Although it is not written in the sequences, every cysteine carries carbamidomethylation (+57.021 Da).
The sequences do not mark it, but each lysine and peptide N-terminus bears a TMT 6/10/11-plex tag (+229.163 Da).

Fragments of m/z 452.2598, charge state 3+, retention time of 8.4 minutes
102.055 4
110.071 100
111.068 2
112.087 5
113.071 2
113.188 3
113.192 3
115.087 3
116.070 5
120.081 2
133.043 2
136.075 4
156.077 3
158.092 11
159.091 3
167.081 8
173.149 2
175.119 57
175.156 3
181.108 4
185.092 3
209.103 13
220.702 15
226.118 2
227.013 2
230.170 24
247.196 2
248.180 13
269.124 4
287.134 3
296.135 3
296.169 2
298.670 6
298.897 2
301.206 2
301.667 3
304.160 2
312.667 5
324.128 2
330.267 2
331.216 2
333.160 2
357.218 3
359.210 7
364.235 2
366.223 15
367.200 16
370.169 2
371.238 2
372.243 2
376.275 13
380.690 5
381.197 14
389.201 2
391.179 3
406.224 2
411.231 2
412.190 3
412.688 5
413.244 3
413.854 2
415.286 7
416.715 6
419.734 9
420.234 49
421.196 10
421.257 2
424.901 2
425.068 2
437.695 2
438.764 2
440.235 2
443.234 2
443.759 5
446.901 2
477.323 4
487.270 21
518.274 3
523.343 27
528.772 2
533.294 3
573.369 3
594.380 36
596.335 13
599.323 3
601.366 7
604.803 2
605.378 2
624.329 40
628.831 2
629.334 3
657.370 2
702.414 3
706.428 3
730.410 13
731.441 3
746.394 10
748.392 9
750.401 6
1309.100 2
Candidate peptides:
1. EQHHAFK | 99%
Modified residues: only the fixed ones; Elemental formula: C56[13C]8H97N15[15N]2O15; Monoisotopic mass: 1353.7559 Da; Mass error: +1.2 ppm; Explained intensity: 43%; Organism: Oceanidesulfovibrio marinus; Observed mass: 1353.758 Da; Stretches of unproven order: none
Marked peaks:
102.055  immonium E
110.071  immonium H
120.081  immonium F
230.170  cleaved tag
312.667  b3(2+)
331.216  a1
359.210  b1
366.223  y4(2+)
376.275  y1
381.197  b4(2+)
416.715  b5(2+)
487.270  b2
523.343  y2
594.380  y3
596.335  a3
624.329  b3
731.441  y4

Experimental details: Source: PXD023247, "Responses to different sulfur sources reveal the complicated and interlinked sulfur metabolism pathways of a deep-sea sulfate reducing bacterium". The material is from Oceanidesulfovibrio marinus. Conditions of this sample: run type: fraction series; strain: CS1; material: cells. For digestion, trypsin was used. Instrument: Q Exactive Plus (fragmentation by HCD).